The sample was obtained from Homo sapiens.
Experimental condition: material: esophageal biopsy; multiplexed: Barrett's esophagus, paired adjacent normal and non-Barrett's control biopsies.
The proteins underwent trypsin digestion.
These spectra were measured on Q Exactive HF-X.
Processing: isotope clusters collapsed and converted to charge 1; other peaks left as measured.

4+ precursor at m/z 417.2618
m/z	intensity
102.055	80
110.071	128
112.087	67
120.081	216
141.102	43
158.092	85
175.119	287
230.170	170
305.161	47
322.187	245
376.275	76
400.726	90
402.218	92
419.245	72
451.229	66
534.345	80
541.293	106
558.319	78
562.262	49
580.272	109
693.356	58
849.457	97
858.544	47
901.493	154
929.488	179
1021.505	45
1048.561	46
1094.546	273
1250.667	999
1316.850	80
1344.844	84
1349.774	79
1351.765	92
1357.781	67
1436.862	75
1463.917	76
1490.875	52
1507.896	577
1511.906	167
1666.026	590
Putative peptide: [+229.1629]-K[+229.1629]AAEEK[+229.1629]FR (90%)
PTMs: a TMT 6/10/11-plex tag on the N-terminus, a TMT 6/10/11-plex tag on K1 and a TMT 6/10/11-plex tag on K6
Mass error: -0.1 ppm
Matched intensity: 33%
Cleavages seen: 3 of 7
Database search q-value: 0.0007
Neutral mass: 1665.018 Da
Residues the ladder does not order: K1-E4, E5-K6
Assigned peaks:
1666.026 parent
175.119 y1
322.187 y2
120.081 F immonium
230.170 cleaved tag
158.092 y1-NH3
1344.844 b6
102.055 E immonium
1316.850 a6
112.087 R-NH3 immonium
305.161 y2-NH3
858.544 b4